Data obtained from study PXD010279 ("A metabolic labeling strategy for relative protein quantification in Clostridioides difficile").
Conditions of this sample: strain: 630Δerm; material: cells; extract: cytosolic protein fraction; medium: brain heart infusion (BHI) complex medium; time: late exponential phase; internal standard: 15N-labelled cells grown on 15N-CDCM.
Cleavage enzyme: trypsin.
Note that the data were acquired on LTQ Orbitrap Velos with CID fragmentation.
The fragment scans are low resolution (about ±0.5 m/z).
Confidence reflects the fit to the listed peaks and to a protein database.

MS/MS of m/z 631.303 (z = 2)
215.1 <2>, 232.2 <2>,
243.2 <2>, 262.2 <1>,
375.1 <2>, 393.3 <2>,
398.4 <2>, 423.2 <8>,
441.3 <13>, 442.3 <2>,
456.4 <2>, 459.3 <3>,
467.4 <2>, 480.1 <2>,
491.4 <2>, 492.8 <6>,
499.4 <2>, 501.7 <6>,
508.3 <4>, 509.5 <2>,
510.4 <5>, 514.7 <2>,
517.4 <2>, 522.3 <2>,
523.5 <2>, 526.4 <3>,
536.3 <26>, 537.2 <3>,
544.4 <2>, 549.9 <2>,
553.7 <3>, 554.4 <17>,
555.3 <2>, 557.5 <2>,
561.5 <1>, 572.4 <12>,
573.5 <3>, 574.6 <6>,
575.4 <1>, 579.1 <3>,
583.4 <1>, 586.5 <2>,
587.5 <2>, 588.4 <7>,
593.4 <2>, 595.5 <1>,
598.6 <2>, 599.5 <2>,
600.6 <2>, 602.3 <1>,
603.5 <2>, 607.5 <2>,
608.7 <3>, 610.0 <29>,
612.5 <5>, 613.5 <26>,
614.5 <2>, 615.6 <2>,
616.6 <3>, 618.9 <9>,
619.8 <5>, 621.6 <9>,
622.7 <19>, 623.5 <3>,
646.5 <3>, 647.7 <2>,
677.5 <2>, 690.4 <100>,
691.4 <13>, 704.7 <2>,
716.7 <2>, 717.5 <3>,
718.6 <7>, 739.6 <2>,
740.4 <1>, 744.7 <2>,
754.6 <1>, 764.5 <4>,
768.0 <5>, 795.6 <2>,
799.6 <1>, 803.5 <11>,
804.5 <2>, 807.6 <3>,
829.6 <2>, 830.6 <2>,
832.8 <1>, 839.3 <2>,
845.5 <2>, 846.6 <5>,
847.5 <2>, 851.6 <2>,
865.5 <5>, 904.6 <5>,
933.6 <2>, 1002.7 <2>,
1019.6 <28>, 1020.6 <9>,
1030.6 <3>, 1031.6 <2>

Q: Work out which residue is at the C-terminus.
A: That is lysine (K).

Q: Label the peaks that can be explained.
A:
y6 690.4
y7 803.5
y8 904.6
y9 1019.6
b4 459.3
b5 572.4
b4-H2O 441.3
b5-H2O 554.4
a5 544.4
precursor-H2O++ 622.7
b4-H2O isotope 442.3
b5-H2O isotope 555.3
b5 isotope 573.5
y6 isotope 691.4
y7 isotope 804.5
y9 isotope 1020.6

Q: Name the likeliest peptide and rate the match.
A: ELDTLPAEMDK, probability 99%